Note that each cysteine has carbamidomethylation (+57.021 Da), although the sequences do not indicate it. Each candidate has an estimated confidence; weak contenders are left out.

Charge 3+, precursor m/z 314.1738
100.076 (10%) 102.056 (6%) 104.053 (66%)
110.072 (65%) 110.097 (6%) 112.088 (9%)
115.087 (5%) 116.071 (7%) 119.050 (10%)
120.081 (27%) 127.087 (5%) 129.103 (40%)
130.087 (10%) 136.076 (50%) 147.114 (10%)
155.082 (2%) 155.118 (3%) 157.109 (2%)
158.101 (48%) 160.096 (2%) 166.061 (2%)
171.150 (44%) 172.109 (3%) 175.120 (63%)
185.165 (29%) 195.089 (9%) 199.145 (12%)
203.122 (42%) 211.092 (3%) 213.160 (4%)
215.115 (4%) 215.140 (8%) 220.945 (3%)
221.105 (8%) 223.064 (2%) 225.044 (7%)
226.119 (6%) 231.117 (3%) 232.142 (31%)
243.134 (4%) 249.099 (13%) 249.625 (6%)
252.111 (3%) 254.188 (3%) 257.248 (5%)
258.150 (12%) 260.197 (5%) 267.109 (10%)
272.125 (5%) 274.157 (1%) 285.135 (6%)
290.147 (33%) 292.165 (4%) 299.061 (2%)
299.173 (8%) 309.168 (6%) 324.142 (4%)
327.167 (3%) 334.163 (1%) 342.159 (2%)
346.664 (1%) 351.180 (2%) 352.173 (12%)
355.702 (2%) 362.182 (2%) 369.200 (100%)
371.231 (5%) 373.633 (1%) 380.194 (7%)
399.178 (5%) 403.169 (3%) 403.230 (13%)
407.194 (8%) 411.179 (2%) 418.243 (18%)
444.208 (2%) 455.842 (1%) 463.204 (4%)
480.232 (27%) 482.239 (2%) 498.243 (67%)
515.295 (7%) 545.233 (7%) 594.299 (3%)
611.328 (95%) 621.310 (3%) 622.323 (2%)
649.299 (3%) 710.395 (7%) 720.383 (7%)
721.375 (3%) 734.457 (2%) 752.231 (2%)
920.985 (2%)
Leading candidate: MVVLEHGR (secure)
Elemental formula: C40H69N13O11S | Calculated monoisotopic mass: 939.4960 Da | Error: +3.8 ppm | Share of listed intensity explained: 61% | Bond coverage: 6 of 7 | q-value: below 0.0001 | Order not fixed by the main ion series: M1-V2
Fragment annotation: 175.120 y1; 232.142 y2; 369.200 y3; 498.243 y4; 249.625 y4^2; 611.328 y5; 710.395 y6; 355.702 y6^2; 231.117 b2; 157.109 y1-H2O; 215.115 y2-NH3; 352.173 y3-NH3; 480.232 y4-H2O; 594.299 y5-NH3; 203.122 a2; 171.150 int VV-CO; 185.165 int VL-CO; 195.089 int HG; 199.145 int VV; 213.160 int VL; 215.140 int LE-CO; 243.134 int LE; 249.099 int EH-H2O; 267.109 int EH; 362.182 int LEH-H2O; 380.194 int LEH; 102.056 imm(E); 104.053 imm(M); 110.072 imm(H); 112.088 imm(R-NH3)

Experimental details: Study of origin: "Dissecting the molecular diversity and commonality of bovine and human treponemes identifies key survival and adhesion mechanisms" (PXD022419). Experimental condition: material: cell pellet. Protease for the digest: trypsin. Run on Q Exactive.